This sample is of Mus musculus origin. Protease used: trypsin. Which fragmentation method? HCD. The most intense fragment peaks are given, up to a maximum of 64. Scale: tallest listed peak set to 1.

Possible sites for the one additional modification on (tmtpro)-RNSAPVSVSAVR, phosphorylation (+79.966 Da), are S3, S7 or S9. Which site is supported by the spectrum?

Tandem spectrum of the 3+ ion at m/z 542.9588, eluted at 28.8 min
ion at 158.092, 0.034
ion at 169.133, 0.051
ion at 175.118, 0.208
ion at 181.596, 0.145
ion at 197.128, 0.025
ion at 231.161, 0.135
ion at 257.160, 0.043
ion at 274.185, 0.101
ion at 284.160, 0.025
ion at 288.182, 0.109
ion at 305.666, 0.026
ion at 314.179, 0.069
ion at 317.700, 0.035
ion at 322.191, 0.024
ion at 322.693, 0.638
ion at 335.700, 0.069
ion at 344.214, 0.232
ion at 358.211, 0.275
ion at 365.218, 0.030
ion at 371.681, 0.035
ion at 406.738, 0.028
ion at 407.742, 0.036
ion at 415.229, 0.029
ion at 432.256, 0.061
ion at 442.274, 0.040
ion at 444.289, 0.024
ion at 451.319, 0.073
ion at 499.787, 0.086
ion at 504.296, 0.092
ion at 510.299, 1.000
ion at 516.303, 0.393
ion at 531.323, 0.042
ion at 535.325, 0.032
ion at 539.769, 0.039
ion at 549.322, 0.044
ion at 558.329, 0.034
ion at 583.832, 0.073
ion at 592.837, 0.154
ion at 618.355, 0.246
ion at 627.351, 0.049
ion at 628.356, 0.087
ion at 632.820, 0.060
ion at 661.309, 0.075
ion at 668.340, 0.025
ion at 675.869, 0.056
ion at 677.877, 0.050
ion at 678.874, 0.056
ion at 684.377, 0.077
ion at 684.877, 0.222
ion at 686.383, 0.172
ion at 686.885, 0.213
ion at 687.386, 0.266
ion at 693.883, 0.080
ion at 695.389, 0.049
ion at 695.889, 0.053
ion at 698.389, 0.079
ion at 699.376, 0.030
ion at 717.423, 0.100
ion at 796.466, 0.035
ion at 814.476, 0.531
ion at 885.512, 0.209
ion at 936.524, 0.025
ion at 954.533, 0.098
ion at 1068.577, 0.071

Looking at y_6+ at 618.355, y_8+ at 814.476 and y_9+ at 885.512, the match is with S3, not with S7. For y_6+ at 618.355, y_8+ at 814.476 and y_9+ at 885.512, S3 gives a match and placement on S9 gives none. Site assignment: S3 ((tmtpro)-RNS(ph)APVSVSAVR).

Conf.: confident
Matched peaks: 175.118 -> y_1+ | 274.185 -> y_2+ | 432.256 -> y_4+ | 531.323 -> y_5+ | 618.355 -> y_6+ | 717.423 -> y_7+ | 814.476 -> y_8+ | 407.742 -> y_8++ | 885.512 -> y_9+ | 231.161 -> b_1++ | 288.182 -> b_2++ | 371.681 -> b_3++ | 158.092 -> y_1-NH3+ | 257.160 -> y_2-NH3+ | 415.229 -> y_4-NH3+ | 796.466 -> y_8-H2O+ | 954.533 -> y_10-H3PO4+ | 1068.577 -> y_11-H3PO4+ | 558.329 -> b_2-NH3+ | 322.693 -> b_3-H3PO4++ | 358.211 -> b_4-H3PO4++ | 406.738 -> b_5-H3PO4++ | 499.787 -> b_7-H3PO4++ | 539.769 -> b_7-H2O++ | 549.322 -> b_8-H3PO4++ | 592.837 -> b_9-H3PO4++ | 632.820 -> b_9-H2O++ | 628.356 -> b_10-H3PO4++ | 668.340 -> b_10-H2O++ | 510.299 -> parent-H3PO4+++ | 169.133 -> int. PV-CO | 197.128 -> int. PV | 284.160 -> int. PVS